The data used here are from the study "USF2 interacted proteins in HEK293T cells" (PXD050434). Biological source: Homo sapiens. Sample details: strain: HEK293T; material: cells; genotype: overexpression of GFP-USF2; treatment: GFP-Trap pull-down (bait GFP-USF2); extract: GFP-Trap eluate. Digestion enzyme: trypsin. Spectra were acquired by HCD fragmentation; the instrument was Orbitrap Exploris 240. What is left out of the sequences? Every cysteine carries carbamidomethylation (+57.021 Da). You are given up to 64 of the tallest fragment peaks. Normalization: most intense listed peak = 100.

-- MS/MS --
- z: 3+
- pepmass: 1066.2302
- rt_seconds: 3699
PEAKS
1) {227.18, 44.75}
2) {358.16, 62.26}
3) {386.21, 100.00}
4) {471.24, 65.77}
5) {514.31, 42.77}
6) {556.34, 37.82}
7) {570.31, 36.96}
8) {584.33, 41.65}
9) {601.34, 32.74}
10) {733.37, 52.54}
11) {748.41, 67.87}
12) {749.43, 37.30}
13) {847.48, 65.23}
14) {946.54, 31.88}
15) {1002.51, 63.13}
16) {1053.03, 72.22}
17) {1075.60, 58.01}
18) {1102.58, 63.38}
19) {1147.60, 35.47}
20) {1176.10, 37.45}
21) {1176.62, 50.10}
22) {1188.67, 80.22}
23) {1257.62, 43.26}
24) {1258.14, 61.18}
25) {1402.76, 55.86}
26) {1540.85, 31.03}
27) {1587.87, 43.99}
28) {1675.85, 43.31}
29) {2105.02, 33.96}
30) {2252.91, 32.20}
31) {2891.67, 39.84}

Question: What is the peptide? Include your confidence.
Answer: LLEDLVYFVTGGTNSGQDVLEVVFSKPNR (0.90)

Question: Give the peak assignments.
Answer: 386.21 y3 | 514.31 y4 | 601.34 y5 | 748.41 y6 | 847.48 y7 | 946.54 y8 | 1075.60 y9 | 1188.67 y10 | 1402.76 y12 | 1587.87 y14 | 1002.51 y19++ | 2105.02 y20 | 1053.03 y20++ | 1102.58 y21++ | 1176.10 y22++ | 1257.62 y23++ | 227.18 b2 | 471.24 b4 | 584.33 b5

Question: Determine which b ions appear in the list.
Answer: b2, b4 and b5.